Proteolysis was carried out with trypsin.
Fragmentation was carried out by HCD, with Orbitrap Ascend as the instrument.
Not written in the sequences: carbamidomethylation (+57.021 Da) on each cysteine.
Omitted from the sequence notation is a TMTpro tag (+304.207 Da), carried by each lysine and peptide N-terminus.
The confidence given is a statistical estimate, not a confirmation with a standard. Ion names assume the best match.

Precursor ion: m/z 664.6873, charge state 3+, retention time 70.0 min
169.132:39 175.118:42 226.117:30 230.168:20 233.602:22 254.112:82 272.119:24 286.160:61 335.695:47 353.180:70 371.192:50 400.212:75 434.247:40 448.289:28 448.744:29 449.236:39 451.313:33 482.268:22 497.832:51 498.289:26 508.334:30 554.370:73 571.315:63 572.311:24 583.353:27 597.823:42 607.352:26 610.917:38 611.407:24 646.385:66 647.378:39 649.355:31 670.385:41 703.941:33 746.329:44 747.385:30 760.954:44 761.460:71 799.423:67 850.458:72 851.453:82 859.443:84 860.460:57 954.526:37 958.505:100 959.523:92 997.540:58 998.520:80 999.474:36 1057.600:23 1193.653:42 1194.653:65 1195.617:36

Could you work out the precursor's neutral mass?
1991.040 Da, from (m/z − 1.00728) × 3.

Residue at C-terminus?
Arginine, symbol R.

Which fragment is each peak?
| m/z | ion |
|---|---|
| 175.118 | y1 +R |
| 850.458 | y7 |
| 997.540 | y8 +F |
| 1193.653 | y10 +PV |
| 571.315 | b2 +EH |
| 286.160 | b2^2 |
| 670.385 | b3 +V |
| 335.695 | b3^2 |
| 799.423 | b4 +E |
| 400.212 | b4^2 |
| 448.744 | b5^2 +P |

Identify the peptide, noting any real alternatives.
- EHVEPVFGFPQFVR: 0.99

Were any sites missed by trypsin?
No site was missed.

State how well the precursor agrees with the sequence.
The calculated m/z comes out at 664.6936, for an error of -9.5 ppm.

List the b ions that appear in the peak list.
b2, b3, b4 and b5.

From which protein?
Ribonuclease H2 subunit A (RNASEH2A, O75792, Homo sapiens), residues 222 to 235.